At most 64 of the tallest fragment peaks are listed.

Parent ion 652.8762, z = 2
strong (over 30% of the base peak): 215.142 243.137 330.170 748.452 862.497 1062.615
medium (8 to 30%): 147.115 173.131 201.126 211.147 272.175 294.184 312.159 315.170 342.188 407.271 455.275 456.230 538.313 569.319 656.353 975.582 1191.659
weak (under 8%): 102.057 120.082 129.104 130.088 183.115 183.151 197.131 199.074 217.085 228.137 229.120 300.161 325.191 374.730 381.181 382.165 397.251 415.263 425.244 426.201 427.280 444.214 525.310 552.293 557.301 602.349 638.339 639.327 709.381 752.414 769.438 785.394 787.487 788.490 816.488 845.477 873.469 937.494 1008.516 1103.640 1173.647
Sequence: IESLNPLMIFK
Match probability: 99%
Mods: none | Formula: C61H101N13O16S | Mass error: +12.9 ppm | Intensity explained: 86% | Bonds covered: 9 of 10 | Measured neutral mass: 1303.738 Da
Explained peaks: {"imm(E)": 102.057, "imm(F)": 120.082, "y1-H2O+": 129.104, "y1-NH3+": 130.088, "y1+": 147.115, "int SL-CO": 173.131, "int SL-H2O": 183.115, "int PL-CO": 183.151, "int ES-H2O": 199.074, "int SL": 201.126, "int PL": 211.147, "a2+": 215.142, "int ES": 217.085, "int LN": 228.137, "b2+": 243.137, "y2+": 294.184, "b3-H2O+": 312.159, "int SLN": 315.170, "int LNP": 325.191, "b3+": 330.170, "int PLM": 342.188, "y6++": 374.730, "y3+": 407.271, "b4-H2O+": 425.244, "int ESLN": 444.214, "int PLMI": 455.275, "int NPLM": 456.230, "y4+": 538.313, "b5+": 557.301, "int PLMIF": 602.349, "y6+": 748.452, "y7-NH3+": 845.477, "y7+": 862.497, "y8+": 975.582, "y9+": 1062.615, "y10-H2O+": 1173.647, "y10+": 1191.659}

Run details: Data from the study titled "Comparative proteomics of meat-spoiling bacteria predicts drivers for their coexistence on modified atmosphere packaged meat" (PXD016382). Recorded for this sample: material: bacterial cells; medium: meat simulation medium; time: exponential growth phase. Proteins were proteolysed with trypsin. Instrument and fragmentation method: Q Exactive HF-X, HCD.